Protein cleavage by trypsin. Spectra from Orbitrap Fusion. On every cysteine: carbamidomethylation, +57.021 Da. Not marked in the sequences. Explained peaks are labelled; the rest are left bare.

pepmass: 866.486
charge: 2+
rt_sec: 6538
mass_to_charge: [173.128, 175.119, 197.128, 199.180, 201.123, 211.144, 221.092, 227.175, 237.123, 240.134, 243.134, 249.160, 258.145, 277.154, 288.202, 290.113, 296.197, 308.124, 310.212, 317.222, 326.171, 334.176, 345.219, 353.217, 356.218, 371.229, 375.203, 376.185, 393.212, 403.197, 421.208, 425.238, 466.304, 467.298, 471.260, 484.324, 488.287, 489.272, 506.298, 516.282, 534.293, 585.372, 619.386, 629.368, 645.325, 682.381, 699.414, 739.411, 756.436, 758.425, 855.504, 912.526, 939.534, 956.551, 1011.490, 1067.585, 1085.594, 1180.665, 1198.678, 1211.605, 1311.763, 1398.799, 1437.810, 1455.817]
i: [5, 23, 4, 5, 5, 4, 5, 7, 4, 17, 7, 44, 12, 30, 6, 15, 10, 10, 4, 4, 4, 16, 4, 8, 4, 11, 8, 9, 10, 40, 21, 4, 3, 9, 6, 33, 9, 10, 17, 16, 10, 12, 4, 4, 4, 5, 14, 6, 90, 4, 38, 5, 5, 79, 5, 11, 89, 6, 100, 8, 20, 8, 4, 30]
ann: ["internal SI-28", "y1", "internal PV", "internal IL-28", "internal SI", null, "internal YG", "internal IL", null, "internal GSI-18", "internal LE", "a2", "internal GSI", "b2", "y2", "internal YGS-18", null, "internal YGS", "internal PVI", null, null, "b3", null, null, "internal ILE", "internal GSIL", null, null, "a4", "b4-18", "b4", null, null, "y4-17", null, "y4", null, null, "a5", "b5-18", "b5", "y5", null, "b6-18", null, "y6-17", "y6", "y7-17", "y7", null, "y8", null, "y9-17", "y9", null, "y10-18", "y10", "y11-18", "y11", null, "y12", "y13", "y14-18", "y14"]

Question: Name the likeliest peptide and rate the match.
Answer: LYGSILETVGNTPVIR
Match confidence: almost certain, 99%